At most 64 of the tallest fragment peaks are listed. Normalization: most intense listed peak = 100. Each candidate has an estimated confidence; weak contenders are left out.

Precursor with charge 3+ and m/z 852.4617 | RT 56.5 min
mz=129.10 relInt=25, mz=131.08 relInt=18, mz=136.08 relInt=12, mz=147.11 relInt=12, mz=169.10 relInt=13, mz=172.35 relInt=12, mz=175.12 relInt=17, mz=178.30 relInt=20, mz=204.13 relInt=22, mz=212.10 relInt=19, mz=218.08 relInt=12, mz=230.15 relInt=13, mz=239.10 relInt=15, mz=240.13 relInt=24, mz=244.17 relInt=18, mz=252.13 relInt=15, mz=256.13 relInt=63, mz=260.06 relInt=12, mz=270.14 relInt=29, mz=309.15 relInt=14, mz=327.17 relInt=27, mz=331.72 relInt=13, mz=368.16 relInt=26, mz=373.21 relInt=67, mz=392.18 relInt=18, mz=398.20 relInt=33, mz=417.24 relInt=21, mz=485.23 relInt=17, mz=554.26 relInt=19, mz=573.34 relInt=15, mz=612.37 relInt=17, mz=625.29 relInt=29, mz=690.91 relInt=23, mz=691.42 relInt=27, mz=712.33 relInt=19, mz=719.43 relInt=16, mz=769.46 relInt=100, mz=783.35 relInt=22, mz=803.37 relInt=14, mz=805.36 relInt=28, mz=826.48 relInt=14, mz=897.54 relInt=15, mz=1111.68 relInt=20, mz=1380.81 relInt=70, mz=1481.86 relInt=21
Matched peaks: 129.10 = y1-H2O, 131.08 = a1, 147.11 = y1, 169.10 = int. PA, 204.13 = y2, 230.15 = int. TK, 240.13 = int. PAA, 252.13 = int. TPA-H2O, 256.13 = b2, 270.14 = int. TPA, 309.15 = b3-H2O, 327.17 = b3, 398.20 = b4, 417.24 = y4, 485.23 = b5, 554.26 = b6-H2O, 573.34 = y6, 612.37 = int. PATLTK, 625.29 = b7-H2O, 690.91 = y14++, 691.42 = y14++ isotope, 712.33 = b8-H2O, 769.46 = y8, 783.35 = b9-H2O, 897.54 = y9, 1111.68 = y11, 1380.81 = y14, 1481.86 = y15
Likeliest peptide: (cam)-TPAASSASAATTTPATLTKPVGVNVGK
ID confidence: likely, 70%
Precursor neutral mass: 2554.363 Da

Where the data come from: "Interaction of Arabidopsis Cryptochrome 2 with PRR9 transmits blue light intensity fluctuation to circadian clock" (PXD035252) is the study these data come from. The sample was sourced from Arabidopsis thaliana. Conditions of this sample: genotype: PRR9:PRR9-GFP transgenic; material: seedlings; treatment: blue light 40 µmol m-2 s-1; time: 5 h blue light from ZT0 (ZT5); medium: MS medium with 3% sucrose; extract: GFP-Trap immunoprecipitation of PRR9-GFP, on-bead trypsin digest. Proteolysis was carried out with trypsin. Acquisition: HCD on Orbitrap Fusion Lumos.